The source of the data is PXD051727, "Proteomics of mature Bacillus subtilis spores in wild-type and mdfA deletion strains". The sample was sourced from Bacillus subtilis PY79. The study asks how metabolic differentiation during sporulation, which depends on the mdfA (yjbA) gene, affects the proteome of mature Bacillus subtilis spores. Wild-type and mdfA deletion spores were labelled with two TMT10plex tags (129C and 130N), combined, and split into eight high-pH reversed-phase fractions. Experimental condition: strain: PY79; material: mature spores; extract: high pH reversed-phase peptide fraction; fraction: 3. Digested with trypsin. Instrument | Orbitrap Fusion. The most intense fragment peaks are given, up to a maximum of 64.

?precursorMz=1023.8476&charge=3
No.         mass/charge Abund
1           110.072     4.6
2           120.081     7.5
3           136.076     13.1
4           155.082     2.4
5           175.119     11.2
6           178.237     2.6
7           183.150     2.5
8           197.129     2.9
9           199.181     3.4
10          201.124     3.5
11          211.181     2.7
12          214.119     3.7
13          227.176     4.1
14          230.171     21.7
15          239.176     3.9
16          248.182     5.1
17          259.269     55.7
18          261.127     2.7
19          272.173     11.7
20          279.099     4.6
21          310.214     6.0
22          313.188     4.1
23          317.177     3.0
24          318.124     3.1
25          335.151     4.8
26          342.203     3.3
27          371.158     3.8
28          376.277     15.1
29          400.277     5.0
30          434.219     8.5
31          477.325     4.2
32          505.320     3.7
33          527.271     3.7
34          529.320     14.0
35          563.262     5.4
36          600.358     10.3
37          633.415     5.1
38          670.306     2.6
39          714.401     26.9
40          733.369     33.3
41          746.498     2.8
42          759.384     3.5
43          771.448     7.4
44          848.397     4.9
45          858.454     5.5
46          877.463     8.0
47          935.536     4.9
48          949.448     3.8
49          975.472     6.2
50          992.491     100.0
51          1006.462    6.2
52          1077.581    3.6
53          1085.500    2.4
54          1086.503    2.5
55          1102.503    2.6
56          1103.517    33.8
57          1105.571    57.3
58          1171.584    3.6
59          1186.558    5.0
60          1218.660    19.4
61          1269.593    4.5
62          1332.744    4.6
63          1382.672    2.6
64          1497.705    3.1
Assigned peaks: 175.12 is y1 +R, 335.15 is y2 +C(+57.02), 434.22 is y3 +V, 563.26 is y4 +E, 733.37 is y6 +GI, 848.40 is y7 +D, 949.45 is y8 +T, 1006.46 is y9 +G, 1103.52 is y10 +P, 400.28 is b2 +(+229.16)-GL, 529.32 is b3 +E, 600.36 is b4 +A, 714.40 is b5 +N, 877.46 is b6 +Y, 992.49 is b7 +D, 1105.57 is b8 +L, 1218.66 is b9 +I, 318.12 is y2-NH3, 1085.50 is y10-H2O, 1186.56 is y11-CH4SO, 975.47 is b7-NH3, 1077.58 is a8, 155.08 is int PG, 199.18 is int LI-CO, 227.18 is int LI, 261.13 is int LM(+15.99), 279.10 is int YD, 342.20 is int DLI, 371.16 is int PGTD, 136.08 is imm(Y), 230.17 is whole tag, 1086.50 is y10-H2O 13C
Ranking:
1) (+229.16)-GLEANYDLILLDLM(+15.99)M(+15.99)PGTDGIEVC(+57.02)R (99%)
Elemental formula: C129[13C]4H218N31[15N]O44S3
Calculated monoisotopic mass: 3068.5071 Da
Precursor error: +4.5 ppm
Explained intensity: 69%
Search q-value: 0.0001
Precursor neutral mass: 3068.521 Da
Stretches of unproven order: G1-L2, L10-M15, G20-I21